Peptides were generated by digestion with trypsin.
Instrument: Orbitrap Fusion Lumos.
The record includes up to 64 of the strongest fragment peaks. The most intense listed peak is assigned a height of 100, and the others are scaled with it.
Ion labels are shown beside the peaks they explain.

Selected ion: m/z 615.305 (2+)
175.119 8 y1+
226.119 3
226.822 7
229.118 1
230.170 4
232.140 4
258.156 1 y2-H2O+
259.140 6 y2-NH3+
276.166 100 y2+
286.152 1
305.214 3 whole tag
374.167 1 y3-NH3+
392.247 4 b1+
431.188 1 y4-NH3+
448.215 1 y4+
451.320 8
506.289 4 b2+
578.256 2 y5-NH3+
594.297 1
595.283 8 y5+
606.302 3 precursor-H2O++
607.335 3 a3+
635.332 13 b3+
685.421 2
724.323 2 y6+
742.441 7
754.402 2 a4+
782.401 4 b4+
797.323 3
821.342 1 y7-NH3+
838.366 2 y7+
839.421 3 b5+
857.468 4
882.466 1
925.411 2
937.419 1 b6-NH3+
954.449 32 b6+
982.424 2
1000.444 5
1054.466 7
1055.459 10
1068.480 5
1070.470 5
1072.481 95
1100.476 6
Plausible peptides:
- [TMTpro]-SNQ[Deamidated]FGDTR 99%
Modified residues: a TMTpro tag on the N-terminus and deamidation on Q3
Backbone bonds with an ion: 7 of 7
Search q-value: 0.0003
Order not shown by the fragments: none